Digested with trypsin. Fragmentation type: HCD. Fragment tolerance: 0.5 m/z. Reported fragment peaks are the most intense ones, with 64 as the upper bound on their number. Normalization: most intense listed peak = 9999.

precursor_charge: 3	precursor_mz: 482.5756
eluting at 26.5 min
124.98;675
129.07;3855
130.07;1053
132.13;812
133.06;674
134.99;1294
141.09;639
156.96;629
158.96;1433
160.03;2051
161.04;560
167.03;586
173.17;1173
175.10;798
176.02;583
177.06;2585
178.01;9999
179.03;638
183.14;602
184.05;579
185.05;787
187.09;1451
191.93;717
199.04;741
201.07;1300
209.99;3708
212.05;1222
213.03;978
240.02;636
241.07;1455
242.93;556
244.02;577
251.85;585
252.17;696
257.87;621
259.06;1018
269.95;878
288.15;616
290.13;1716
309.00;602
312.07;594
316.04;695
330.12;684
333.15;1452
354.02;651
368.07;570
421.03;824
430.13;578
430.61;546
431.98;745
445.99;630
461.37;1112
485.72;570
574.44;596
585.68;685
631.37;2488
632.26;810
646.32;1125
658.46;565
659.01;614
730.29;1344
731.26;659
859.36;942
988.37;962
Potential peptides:
#1 AGEEAEEVGLKGEK - 99%
Calculated mass: 1444.7046 Da
Precursor error: +0.3 ppm
Bonds covered: 8 of 13
Cleavage: one end was not made by the enzyme
Order not shown by the fragments: A1-G2, E3-A5, G12-K14
Fragment ions:
333.15  y3
461.37  y4
574.44  y5
631.37  y6
730.29  y7
859.36  y8
988.37  y9
129.07  b2
259.06  y2-NH3
240.02  b3-H2O
632.26  y6 isotope
731.26  y7 isotope